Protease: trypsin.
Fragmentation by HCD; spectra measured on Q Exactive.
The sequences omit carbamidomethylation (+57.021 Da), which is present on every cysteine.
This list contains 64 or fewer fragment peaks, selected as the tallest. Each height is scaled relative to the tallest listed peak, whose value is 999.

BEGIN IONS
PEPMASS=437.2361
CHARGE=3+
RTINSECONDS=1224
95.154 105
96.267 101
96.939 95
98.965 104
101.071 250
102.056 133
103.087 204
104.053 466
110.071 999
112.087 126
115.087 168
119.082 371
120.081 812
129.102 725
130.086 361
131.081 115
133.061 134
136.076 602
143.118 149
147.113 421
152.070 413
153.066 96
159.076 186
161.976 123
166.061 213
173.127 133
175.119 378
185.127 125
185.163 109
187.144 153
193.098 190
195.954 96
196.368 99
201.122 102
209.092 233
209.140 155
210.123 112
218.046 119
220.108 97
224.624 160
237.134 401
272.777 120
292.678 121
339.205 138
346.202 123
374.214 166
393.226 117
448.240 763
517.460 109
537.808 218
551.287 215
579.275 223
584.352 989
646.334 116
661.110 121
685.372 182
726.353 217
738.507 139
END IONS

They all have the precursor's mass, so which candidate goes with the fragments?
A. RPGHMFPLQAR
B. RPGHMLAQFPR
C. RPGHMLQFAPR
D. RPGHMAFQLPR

Best fit: A

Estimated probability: 95%
Annotated peaks: imm Q (101.071), imm M (104.053), imm H (110.071), imm R-NH3 (112.087), imm F (120.081), y1+ (175.119), b4++ (224.624), b2-NH3+ (237.134), y5++ (292.678), int. PLQ (339.205), y3+ (374.214), b4+ (448.240), a5+ (551.287), b5+ (579.275), y5+ (584.352), b6+ (726.353)